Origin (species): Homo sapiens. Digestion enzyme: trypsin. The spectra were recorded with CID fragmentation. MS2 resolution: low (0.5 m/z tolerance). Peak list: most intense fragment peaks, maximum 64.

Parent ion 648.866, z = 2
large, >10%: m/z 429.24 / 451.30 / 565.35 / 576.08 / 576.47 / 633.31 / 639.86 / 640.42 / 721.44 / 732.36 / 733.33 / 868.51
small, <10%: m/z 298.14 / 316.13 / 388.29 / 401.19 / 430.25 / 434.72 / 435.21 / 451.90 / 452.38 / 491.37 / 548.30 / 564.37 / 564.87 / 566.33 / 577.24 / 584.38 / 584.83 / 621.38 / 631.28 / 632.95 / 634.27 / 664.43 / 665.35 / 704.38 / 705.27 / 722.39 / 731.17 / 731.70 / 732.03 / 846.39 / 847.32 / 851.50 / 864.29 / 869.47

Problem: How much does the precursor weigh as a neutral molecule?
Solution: 1295.717 Da, from (m/z − 1.00728) × 2.

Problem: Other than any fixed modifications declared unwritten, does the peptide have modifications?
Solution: Yes. Modification list: acetylation on the N-terminus and a TMTpro tag on K8.

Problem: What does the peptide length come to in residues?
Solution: 8 amino acid residues.

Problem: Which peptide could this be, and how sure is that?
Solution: (ac)-SWLFGVNK(tmtpro)
ID confidence: very high

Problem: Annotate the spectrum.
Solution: y2 565.35, b6 732.36, y4 721.44, b5 633.31, precursor-H2O++ 639.86, b3 429.24, y1 451.30, b6 13C 733.33, y5 868.51, y2 13C 566.33, y3 664.43, y6++ 491.37, y7++ 584.38, b5 13C 634.27, b2-H2O 298.14, y4 13C 722.39, y5 13C 869.47, b7 846.39, y5++ 434.72, b2 316.13, b3 13C 430.25, b7 13C 847.32, y3 13C 665.35

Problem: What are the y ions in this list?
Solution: y1, y2, y3, y4, y5, y6 and y7.

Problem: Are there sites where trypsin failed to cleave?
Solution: Zero.

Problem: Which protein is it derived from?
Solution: ATPase family AAA domain-containing protein 3B (ATAD3B, Q5T9A4), residues 2 to 9.

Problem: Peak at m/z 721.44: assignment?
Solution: The ion y4 gives the peak at m/z 721.44; it corresponds to the last 4 residues (GVNK), charge 1+.